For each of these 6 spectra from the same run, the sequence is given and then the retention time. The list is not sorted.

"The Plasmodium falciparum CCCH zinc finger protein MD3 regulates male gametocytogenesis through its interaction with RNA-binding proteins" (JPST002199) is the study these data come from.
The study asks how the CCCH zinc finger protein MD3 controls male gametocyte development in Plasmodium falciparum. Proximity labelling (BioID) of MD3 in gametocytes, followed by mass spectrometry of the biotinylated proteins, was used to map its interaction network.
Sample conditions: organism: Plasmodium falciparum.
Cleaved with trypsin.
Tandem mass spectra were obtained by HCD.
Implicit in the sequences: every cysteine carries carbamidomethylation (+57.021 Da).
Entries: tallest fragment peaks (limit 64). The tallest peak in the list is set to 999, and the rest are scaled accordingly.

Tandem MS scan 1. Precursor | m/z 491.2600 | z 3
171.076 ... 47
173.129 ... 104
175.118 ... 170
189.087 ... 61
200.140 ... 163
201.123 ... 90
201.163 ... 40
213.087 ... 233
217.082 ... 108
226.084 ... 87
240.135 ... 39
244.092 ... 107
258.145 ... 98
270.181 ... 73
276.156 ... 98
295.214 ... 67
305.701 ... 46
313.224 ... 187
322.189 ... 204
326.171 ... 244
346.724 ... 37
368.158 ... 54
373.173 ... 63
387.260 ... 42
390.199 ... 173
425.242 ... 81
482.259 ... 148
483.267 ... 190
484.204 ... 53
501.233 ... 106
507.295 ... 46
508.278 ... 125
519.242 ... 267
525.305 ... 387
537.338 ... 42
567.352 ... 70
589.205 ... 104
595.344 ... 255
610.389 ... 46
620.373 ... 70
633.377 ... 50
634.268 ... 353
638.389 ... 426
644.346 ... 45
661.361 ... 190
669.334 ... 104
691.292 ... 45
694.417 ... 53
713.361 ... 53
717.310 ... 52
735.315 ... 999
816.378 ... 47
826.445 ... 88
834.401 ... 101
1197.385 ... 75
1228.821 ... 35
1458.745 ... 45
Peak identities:
| m/z | ion |
|---|---|
| 276.156 | y2+ |
| 390.199 | y3+ |
| 519.242 | y4+ |
| 634.268 | y5+ |
| 735.315 | y6+ |
| 368.158 | y6++ |
| 200.140 | b2+ |
| 313.224 | b3+ |
| 525.305 | b5+ |
| 638.389 | b6+ |
| 258.145 | y2-H2O+ |
| 373.173 | y3-NH3+ |
| 501.233 | y4-H2O+ |
| 717.310 | y6-H2O+ |
| 816.378 | y7-H2O+ |
| 295.214 | b3-H2O+ |
| 507.295 | b5-H2O+ |
| 508.278 | b5-NH3+ |
| 620.373 | b6-H2O+ |
| 610.389 | a6+ |
| 173.129 | internal-VT-CO |
| 189.087 | internal-TD-CO |
| 201.123 | internal-VT |
| 213.087 | internal-PD |
| 217.082 | internal-TD |
| 226.084 | internal-EN-H2O |
| 244.092 | internal-EN |
| 326.171 | internal-IPD |
| 425.242 | internal-PDLV |
ID: AKIPDLVTDENEK, probability 0.99
Retention time: 25.5 min

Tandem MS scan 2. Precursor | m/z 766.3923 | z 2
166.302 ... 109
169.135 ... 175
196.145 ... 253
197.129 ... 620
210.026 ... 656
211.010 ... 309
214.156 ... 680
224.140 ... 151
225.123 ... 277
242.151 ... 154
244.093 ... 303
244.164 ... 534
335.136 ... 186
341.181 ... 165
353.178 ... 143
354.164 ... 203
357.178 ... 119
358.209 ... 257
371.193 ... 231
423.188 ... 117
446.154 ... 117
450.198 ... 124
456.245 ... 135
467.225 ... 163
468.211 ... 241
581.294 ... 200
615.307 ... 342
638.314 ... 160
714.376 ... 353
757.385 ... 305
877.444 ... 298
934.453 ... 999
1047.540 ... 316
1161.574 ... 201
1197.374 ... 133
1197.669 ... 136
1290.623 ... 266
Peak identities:
| m/z | ion |
|---|---|
| 244.164 | y2+ |
| 358.209 | y3+ |
| 615.307 | y5+ |
| 714.376 | y6+ |
| 877.444 | y7+ |
| 934.453 | y8+ |
| 1047.540 | y9+ |
| 1161.574 | y10+ |
| 581.294 | y10++ |
| 1290.623 | y11+ |
| 242.151 | b2+ |
| 371.193 | b3+ |
| 341.181 | y3-NH3+ |
| 224.140 | b2-H2O+ |
| 225.123 | b2-NH3+ |
| 353.178 | b3-H2O+ |
| 354.164 | b3-NH3+ |
| 467.225 | b4-H2O+ |
| 468.211 | b4-NH3+ |
| 638.314 | b6-NH3+ |
| 214.156 | a2+ |
| 757.385 | parent-H2O++ |
| 244.093 | internal-EN |
ID: QLENLGYVEQNPK, probability 0.99
Retention time: 26.1 min

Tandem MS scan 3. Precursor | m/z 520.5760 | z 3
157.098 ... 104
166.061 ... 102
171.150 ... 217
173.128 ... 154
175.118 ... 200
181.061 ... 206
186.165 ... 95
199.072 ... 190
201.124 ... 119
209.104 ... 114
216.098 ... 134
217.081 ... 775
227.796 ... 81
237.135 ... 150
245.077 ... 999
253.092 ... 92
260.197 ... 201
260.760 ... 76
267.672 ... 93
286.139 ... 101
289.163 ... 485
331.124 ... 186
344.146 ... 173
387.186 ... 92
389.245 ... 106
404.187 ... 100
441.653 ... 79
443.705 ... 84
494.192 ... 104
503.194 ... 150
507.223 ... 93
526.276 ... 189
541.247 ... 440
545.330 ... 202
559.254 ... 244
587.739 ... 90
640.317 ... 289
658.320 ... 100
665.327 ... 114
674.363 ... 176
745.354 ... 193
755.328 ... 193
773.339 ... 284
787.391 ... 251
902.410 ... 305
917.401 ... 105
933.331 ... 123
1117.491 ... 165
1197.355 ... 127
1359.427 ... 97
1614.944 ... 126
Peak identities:
| m/z | ion |
|---|---|
| 175.118 | y1+ |
| 289.163 | y2+ |
| 404.187 | y3+ |
| 541.247 | y4+ |
| 640.317 | y5+ |
| 787.391 | y6+ |
| 902.410 | y7+ |
| 1117.491 | y9+ |
| 559.254 | y9++ |
| 658.320 | y11++ |
| 245.077 | b2+ |
| 344.146 | b3+ |
| 773.339 | b7+ |
| 507.223 | y8-NH3++ |
| 755.328 | b7-H2O+ |
| 217.081 | a2+ |
| 216.098 | internal-SQ |
| 237.135 | internal-VH |
| 253.092 | internal-HD |
| 331.124 | internal-SQD |
ID: DEVVSQDFVHDNR, probability 0.99
Retention time: 23.4 min

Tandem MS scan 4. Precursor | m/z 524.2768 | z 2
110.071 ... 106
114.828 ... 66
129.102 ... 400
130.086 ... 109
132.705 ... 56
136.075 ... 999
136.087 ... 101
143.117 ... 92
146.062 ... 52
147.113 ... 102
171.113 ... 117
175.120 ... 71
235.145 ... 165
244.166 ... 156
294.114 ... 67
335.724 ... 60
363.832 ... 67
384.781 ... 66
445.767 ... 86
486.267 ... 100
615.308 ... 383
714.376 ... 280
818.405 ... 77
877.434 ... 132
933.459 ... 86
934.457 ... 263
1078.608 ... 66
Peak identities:
| m/z | ion |
|---|---|
| 147.113 | y1+ |
| 244.166 | y2+ |
| 486.267 | y4+ |
| 615.308 | y5+ |
| 714.376 | y6+ |
| 877.434 | y7+ |
| 934.457 | y8+ |
| 171.113 | b2+ |
| 129.102 | y1-H2O+ |
| 130.086 | y1-NH3+ |
| 143.117 | a2+ |
| 136.075 | imm(Y) |
ID: LGYVEQNPK, probability 0.99
Retention time: 19.1 min

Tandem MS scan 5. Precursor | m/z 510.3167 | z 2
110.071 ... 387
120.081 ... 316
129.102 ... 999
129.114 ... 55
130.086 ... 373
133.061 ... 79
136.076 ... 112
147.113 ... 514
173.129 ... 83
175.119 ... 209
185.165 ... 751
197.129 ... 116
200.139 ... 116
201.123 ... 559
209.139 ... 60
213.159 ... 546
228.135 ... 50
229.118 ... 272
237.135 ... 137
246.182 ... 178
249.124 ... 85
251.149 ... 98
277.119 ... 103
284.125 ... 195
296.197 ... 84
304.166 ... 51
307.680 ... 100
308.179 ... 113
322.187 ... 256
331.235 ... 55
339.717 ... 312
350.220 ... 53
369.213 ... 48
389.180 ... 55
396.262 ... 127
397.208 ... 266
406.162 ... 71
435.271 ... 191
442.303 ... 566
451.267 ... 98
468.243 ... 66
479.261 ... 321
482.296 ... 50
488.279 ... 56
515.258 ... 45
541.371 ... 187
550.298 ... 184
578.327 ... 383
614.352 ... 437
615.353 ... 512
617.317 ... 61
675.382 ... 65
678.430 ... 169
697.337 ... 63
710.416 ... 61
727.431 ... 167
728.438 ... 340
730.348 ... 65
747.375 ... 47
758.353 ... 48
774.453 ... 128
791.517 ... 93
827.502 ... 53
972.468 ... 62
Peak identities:
| m/z | ion |
|---|---|
| 147.113 | y1+ |
| 246.182 | y2+ |
| 442.303 | y4+ |
| 541.371 | y5+ |
| 678.430 | y6+ |
| 339.717 | y6++ |
| 791.517 | y7+ |
| 396.262 | y7++ |
| 229.118 | b2+ |
| 479.261 | b4+ |
| 578.327 | b5+ |
| 675.382 | b6+ |
| 774.453 | b7+ |
| 129.102 | y1-H2O+ |
| 130.086 | y1-NH3+ |
| 201.123 | a2+ |
| 451.267 | a4+ |
| 296.197 | internal-VPV |
| 350.220 | internal-LHV |
| 110.071 | imm(H) |
ID: DLLHVPVVK, probability 0.99
Retention time: 32.3 min

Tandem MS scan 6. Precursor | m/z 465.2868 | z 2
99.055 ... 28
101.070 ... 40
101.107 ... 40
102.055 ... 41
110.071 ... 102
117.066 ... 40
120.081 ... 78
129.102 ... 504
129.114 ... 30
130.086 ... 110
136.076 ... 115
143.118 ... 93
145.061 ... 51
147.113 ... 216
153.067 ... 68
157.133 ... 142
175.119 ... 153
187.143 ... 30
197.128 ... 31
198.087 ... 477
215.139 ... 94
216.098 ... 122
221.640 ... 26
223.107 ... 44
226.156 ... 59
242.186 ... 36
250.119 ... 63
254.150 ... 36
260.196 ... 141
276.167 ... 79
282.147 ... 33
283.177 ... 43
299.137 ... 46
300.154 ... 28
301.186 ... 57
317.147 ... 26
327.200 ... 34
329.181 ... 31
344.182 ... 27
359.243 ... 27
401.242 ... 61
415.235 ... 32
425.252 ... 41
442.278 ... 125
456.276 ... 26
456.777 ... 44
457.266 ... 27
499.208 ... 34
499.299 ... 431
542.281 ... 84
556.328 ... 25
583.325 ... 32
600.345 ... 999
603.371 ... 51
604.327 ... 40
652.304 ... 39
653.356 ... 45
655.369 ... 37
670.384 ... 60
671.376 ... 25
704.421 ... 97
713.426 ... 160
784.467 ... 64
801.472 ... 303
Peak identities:
| m/z | ion |
|---|---|
| 147.113 | y1+ |
| 260.196 | y2+ |
| 603.371 | y5+ |
| 704.421 | y6+ |
| 801.472 | y7+ |
| 401.242 | y7++ |
| 226.156 | b2+ |
| 327.200 | b3+ |
| 670.384 | b6+ |
| 129.102 | y1-H2O+ |
| 130.086 | y1-NH3+ |
| 242.186 | y2-H2O+ |
| 653.356 | b6-NH3+ |
| 101.107 | a1+ |
| 456.276 | parent-H2O++ |
| 456.777 | parent-NH3++ |
| 282.147 | internal-PTT-H2O |
| 300.154 | internal-PTT |
| 344.182 | internal-TLE |
| 457.266 | internal-TLEL |
| 542.281 | internal-PTTLE |
| 655.369 | internal-PTTLEL |
| 102.055 | imm(E) |
ID: KPTTLELK, probability 0.98
Retention time: 19.6 min